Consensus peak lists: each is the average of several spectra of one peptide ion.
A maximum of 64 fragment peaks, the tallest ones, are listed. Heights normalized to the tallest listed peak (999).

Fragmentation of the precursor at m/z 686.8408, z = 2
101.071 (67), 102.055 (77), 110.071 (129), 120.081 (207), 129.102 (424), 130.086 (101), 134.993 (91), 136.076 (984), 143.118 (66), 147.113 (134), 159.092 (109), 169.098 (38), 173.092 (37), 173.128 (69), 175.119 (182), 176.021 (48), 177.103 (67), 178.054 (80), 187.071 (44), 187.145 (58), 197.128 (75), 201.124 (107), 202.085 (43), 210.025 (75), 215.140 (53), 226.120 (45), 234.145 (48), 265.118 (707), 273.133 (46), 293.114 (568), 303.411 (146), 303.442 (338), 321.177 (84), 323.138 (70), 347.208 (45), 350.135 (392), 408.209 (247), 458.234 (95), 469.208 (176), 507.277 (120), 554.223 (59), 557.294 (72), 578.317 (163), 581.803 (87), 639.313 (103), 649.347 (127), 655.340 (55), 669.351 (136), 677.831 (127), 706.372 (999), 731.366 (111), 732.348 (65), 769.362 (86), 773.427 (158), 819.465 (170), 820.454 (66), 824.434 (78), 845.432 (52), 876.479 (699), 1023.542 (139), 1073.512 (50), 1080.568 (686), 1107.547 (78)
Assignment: YEGFGIGAAVSSSK [secure]
Elemental formula: C61H93N15O21
Cleavages seen: 12 of 13
Residues the ladder does not order: Y1-E2
Labelled peaks:
y1: 147.113
y2: 234.145
y3: 321.177
y4: 408.209
y5: 507.277
y6: 578.317
y7: 649.347
y8: 706.372
y9: 819.465
y10: 876.479
y11: 1023.542
y12: 1080.568
b2: 293.114
b3: 350.135
b5: 554.223
y1-H2O: 129.102
y1-NH3: 130.086
a2: 265.118
parent-H2O^2: 677.831
EG internal: 187.071
imm(E): 102.055
imm(F): 120.081
imm(Y): 136.076

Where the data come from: Sample organism: Escherichia coli. Fragmentation method: HCD.